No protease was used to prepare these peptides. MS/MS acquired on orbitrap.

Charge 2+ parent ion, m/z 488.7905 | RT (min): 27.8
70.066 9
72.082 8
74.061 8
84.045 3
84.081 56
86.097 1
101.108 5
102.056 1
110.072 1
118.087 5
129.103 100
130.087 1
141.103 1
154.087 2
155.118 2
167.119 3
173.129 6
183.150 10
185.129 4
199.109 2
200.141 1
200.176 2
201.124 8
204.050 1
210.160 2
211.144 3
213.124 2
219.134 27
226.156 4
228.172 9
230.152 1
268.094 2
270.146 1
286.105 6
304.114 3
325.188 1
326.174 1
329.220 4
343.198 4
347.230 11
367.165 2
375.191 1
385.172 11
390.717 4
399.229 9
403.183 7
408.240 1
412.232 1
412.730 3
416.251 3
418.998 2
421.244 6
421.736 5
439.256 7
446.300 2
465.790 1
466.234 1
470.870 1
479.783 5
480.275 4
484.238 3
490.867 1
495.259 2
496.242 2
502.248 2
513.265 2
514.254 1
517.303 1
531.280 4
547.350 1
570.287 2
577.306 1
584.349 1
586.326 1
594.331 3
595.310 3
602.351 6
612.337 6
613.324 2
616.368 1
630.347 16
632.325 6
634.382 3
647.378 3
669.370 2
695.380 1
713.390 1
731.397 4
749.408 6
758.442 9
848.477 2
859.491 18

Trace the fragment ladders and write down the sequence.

Precursor: m/z 488.7905; charge: 2+; neutral mass: 975.566 Da.

y series, C-terminal residue first, counted from water plus a proton (19.018):
y1 118.087: +99.069 = V
y2 219.134: +101.047 = T
y3 347.230: +128.096 = K
y4 446.300: +99.070 = V
y5 547.350: +101.050 = T
y6 634.382: +87.032 = S
y7 749.408: +115.026 = D
y8 848.477: +99.069 = V
Beyond the last y ion, up to the whole peptide (MH+): 128.10 = K

b ions, from the N-terminus, starting at a proton (1.007):
b2 228.172: +227.165 = a gap consistent with K + V
b3 343.198: +115.026 = D
b5 531.280: +188.082 = a gap consistent with S + T
b6 630.347: +99.067 = V
b7 758.442: +128.095 = K
b8 859.491: +101.049 = T
From the final b ion to the whole peptide (MH+ minus water): 99.07 = V

Result: KVDSTVKTV, 975.560 Da (calculated).

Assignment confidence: 99%
Peak assignments: 84.081 = K-NH3 immonium, 219.134 = y2, 859.491 = b8, 630.347 = b6, 347.230 = y3, 758.442 = b7, 228.172 = b2, 201.124 = y2-H2O, 74.061 = T immonium, 72.082 = V immonium, 403.183 = int(VDST), 286.105 = int(DST-H2O), 421.244 = b8-H2O²⁺, 602.351 = a6, 749.408 = y7, 612.337 = b6-H2O, 479.783 = p-H2O²⁺, 118.087 = y1, 101.108 = a1, 421.736 = b8-NH3²⁺, 731.397 = y7-H2O, 531.280 = b5, 480.275 = p-NH3²⁺, 343.198 = b3, 329.220 = y3-H2O, 304.114 = int(DST), 634.382 = y6, 416.251 = int(STVK), 211.144 = b2-NH3, 210.160 = b2-H2O, 848.477 = y8, 613.324 = b6-NH3, 513.265 = b5-H2O, 200.176 = a2, 446.300 = y4, 326.174 = b3-NH3, 325.188 = b3-H2O, 547.350 = y5, 514.254 = b5-NH3, 616.368 = y6-H2O